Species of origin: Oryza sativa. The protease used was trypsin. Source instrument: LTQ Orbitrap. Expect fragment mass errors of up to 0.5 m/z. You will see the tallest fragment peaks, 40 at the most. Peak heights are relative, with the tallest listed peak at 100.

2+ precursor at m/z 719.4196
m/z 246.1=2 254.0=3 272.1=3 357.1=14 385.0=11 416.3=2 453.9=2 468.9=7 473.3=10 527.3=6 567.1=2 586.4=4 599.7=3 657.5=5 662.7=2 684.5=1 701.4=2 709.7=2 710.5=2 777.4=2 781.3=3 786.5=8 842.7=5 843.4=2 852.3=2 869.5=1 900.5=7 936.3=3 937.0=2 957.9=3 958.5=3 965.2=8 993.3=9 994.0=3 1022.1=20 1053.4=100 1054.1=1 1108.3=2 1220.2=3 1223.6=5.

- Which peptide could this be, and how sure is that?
  ITGIPSLVAIGPDGK, high

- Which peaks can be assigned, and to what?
  b3-H2O: 254.0
b3: 272.1
a4: 357.1
b4: 385.0
y5: 473.3
y11²⁺: 527.3
y14²⁺: 662.7
prec-H2O²⁺: 710.5
b8: 781.3
b10: 965.2
y11: 1053.4
y13: 1223.6

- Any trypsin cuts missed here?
  There are none.

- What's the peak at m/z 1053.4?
  Identity of m/z 1053.4: y11 - the last 11 residues (PSLVAIGPDGK), charge 1+.

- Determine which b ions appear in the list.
  b3, b4, b8 and b10.

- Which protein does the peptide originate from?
  Probable nucleoredoxin 1-2 (Os03g0405900, Q7Y0F2), residues 444 to 458.